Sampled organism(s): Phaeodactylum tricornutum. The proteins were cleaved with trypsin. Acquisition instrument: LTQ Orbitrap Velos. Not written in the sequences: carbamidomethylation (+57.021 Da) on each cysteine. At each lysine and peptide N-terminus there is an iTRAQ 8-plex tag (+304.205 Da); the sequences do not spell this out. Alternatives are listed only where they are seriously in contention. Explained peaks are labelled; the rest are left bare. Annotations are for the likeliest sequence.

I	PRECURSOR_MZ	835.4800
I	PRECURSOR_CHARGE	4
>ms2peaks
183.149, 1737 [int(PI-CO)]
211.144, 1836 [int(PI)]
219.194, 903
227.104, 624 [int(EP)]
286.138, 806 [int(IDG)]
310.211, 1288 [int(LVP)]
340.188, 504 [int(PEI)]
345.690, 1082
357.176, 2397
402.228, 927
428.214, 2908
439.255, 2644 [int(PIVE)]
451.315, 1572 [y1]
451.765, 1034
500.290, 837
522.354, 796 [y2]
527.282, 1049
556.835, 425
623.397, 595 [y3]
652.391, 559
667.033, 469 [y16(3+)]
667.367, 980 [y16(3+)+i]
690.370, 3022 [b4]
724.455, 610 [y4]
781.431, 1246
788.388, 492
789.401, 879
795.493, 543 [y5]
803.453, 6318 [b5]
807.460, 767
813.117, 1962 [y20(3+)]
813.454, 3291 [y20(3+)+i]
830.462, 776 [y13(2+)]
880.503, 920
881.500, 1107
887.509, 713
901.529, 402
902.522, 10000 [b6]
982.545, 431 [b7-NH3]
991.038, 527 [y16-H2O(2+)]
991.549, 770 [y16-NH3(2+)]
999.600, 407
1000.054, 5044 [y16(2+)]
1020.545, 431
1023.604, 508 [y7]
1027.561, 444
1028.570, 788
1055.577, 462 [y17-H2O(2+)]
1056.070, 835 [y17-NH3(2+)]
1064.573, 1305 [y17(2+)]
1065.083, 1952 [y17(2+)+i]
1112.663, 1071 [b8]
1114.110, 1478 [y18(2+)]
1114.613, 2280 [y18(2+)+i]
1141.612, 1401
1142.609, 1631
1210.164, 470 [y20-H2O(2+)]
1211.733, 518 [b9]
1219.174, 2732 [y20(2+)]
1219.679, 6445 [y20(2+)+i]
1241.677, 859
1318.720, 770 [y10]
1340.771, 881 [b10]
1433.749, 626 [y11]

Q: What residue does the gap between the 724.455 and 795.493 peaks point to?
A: gap=71.038; residue=alanine (A); residue mass=71.037

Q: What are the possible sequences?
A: QEAGLVPIVEPEILIDGTHDLATTAK - 0.99

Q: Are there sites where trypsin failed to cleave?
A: No site was missed.

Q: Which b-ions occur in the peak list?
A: b4, b5, b6, b8, b9 and b10.

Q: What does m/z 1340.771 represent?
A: The identity of the m/z 1340.771 peak is b10: the first 10 residues (QEAGLVPIVE), charge 1+.